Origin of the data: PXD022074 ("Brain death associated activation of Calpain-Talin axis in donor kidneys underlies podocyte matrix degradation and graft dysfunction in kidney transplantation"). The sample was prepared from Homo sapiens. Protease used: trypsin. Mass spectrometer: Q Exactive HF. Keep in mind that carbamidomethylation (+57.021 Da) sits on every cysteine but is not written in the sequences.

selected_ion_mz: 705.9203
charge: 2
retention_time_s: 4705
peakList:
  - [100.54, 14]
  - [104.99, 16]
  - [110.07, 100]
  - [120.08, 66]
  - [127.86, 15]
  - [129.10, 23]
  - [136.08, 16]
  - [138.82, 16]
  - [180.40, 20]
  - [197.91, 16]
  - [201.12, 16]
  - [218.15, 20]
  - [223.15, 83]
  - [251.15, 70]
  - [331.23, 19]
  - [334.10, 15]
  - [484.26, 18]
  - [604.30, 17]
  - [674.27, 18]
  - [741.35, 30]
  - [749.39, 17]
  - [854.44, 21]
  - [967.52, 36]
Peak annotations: imm(H) (110.07); a2+ (223.15); b2+ (251.15); imm(F) (120.08); b8+ (967.52); b6+ (741.35); y1-H2O+ (129.10); b7+ (854.44); y2+ (218.15); y3+ (331.23); b8++ (484.26); y2-NH3+ (201.12)
Interpretation: HLDFLDILLLAK, 0.99
PTMs: none; Elemental formula: C68H111N15O17; Explained intensity: 74%; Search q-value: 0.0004